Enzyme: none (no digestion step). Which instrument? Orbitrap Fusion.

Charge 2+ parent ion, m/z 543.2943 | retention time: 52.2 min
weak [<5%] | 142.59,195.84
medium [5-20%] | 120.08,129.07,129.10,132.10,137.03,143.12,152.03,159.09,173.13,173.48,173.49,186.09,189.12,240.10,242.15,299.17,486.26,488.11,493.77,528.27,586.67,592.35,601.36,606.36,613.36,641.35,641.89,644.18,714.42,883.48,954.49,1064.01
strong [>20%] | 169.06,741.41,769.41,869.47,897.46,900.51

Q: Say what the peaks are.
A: y1 +L at 132.10 | y2 +G at 189.12 | y6 at 714.42 | y7 +W at 900.51 | b2 +GQ at 186.09 | b4 +WR at 528.27 | b5 +L at 641.35 | b6 +Q at 769.41 | b7 +Q at 897.46 | b8 +G at 954.49 | y3-H2O at 299.17 | y7-NH3 at 883.48 | b2-NH3 at 169.06 | a5 at 613.36 | a6 at 741.41 | a7 at 869.47 | int LQ at 242.15 | W immonium at 159.09

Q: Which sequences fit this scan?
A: GQWRLQQGL
Assignment confidence: almost certain, 99%

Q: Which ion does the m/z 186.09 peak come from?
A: Peak at m/z 186.09, assigned b2: the first 2 residues (GQ), charge 1+.

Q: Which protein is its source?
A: Large ribosomal subunit protein mL52 (MRPL52, Q86TS9), residues 25 to 33.

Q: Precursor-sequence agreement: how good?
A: Since the calculated m/z is 543.2962, the error works out to -3.4 ppm.